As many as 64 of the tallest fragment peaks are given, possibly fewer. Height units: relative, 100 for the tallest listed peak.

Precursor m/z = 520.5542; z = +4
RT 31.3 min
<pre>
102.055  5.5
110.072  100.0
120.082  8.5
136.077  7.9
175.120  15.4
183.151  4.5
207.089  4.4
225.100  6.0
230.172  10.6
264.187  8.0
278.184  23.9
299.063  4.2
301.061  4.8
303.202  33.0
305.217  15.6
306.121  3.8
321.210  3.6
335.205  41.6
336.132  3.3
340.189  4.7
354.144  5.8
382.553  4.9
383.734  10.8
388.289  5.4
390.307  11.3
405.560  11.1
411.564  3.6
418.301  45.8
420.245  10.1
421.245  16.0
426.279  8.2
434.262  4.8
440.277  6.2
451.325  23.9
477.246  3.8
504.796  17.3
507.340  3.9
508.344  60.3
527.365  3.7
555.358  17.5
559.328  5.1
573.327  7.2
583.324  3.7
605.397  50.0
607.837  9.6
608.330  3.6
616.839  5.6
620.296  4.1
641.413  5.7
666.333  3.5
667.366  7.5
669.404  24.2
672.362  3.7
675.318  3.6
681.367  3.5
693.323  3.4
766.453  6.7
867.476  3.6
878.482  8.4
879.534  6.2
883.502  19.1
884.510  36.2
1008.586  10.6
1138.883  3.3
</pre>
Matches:
1. [+304.2071]-IHNPLEHSELPGK[+304.2071] (prob. 99%)
Elemental formula: C81[13C]14H153N21[15N]4O26
Calculated mass: 2078.1770 Da
Precursor mass error: +5.2 ppm
Explained intensity: 72%
Backbone bonds with an ion: 12 of 12
Protein match: Leucine zipper protein 1 (Luzp1, Q8R4U7)
Protein's organism: Mus musculus
Fragment annotation:
<pre>
102.055  5.5 immonium E
110.072  100.0 immonium H
120.082  8.5 ?
136.077  7.9 ?
175.120  15.4 ?
183.151  4.5 ?
207.089  4.4 HS-H2O internal
225.100  6.0 HS internal
230.172  10.6 ?
264.187  8.0 ?
278.184  23.9 b2++
299.063  4.2 ?
301.061  4.8 ?
303.202  33.0 y3++
305.217  15.6 whole tag
306.121  3.8 ?
321.210  3.6 ?
335.205  41.6 b3++
336.132  3.3 EHS-H2O internal
340.189  4.7 PLE internal
354.144  5.8 EHS internal
382.553  4.9 b7+++
383.734  10.8 b4++
388.289  5.4 ?
390.307  11.3 a1
405.560  11.1 ?
411.564  3.6 b8+++
418.301  45.8 b1
420.245  10.1 ?
421.245  16.0 ?
426.279  8.2 ?
434.262  4.8 ?
440.277  6.2 b5++
451.325  23.9 y1
477.246  3.8 PLEH internal
504.796  17.3 b6++
507.340  3.9 ?
508.344  60.3 y2
527.365  3.7 a2
555.358  17.5 b2
559.328  5.1 ?
573.327  7.2 b7++
583.324  3.7 ?
605.397  50.0 y3
607.837  9.6 b8-H2O++
608.330  3.6 b8-NH3++
616.839  5.6 b8++
620.296  4.1 ?
641.413  5.7 a3
666.333  3.5 ?
667.366  7.5 ?
669.404  24.2 b3
672.362  3.7 b9-H2O++
675.318  3.6 ?
681.367  3.5 b9++
693.323  3.4 PLEHSE internal
766.453  6.7 b4
867.476  3.6 ?
878.482  8.4 ?
879.534  6.2 b5
883.502  19.1 ?
884.510  36.2 ?
1008.586  10.6 b6
1138.883  3.3 ?
</pre>

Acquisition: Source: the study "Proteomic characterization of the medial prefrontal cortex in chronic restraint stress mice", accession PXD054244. Species of origin: Mus musculus. Digestion was done with trypsin. The mass spectrometer was Orbitrap Fusion Lumos.